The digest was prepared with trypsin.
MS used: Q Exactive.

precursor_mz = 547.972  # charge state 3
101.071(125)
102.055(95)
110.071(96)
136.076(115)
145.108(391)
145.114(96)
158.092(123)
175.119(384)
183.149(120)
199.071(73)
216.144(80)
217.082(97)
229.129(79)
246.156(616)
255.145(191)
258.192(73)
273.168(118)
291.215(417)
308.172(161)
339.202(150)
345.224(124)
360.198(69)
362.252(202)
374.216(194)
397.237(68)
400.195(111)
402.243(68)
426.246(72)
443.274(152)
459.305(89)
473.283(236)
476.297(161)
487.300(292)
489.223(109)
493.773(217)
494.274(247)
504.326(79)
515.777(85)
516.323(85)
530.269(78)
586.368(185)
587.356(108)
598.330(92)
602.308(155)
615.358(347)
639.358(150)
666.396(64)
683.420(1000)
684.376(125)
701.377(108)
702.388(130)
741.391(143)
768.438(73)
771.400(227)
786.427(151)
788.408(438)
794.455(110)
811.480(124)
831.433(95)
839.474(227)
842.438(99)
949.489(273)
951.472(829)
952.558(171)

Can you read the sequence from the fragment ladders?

With a charge of 3+, the precursor at m/z 547.972 amounts to 1640.894 Da as a neutral molecule.

y-ion ladder, read starting at the C-terminus, from H2O plus a proton (19.018):
y1 175.119: +156.101 = R
y2 246.156: +71.037 = A
y3 345.224: +99.068 = V
y4 473.283: +128.059 = Q
y5 586.368: +113.085 = L/I
y6 683.420: +97.052 = P
y7 811.480: +128.060 = Q
MH+ - last y ion: 830.42 = an open gap

Reading from the N-terminal end, the b series starts at a proton (1.007):
b1 273.168: +272.161 = Q with the terminal +144.10
b2 374.216: +101.048 = T
b3 487.300: +113.084 = L/I
b4 615.358: +128.058 = Q
b5 702.388: +87.030 = S
b6 831.433: +129.045 = E

The peptide matched here is [+144.1021]-QTLQSEQPLQVAR; its mass is calculated as 1640.897 Da. These steps cannot tell L from I.

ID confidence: 0.99
Peak identities:
m/z 175.119: y1 +R
m/z 246.156: y2 +A
m/z 345.224: y3 +V
m/z 473.283: y4 +Q
m/z 586.368: y5 +L
m/z 683.420: y6 +P
m/z 811.480: y7 +Q
m/z 273.168: b1 +[+144.1021]-Q
m/z 374.216: b2 +T
m/z 487.300: b3 +L
m/z 615.358: b4 +Q
m/z 702.388: b5 +S
m/z 831.433: b6 +E
m/z 158.092: y1-17
m/z 229.129: y2-17
m/z 666.396: y6-17
m/z 794.455: y7-17
m/z 598.330: b4-17
m/z 684.376: b5-18
m/z 459.305: a3
m/z 339.202: int QPL
m/z 101.071: immonium Q
m/z 102.055: immonium E
m/z 145.108: cleaved tag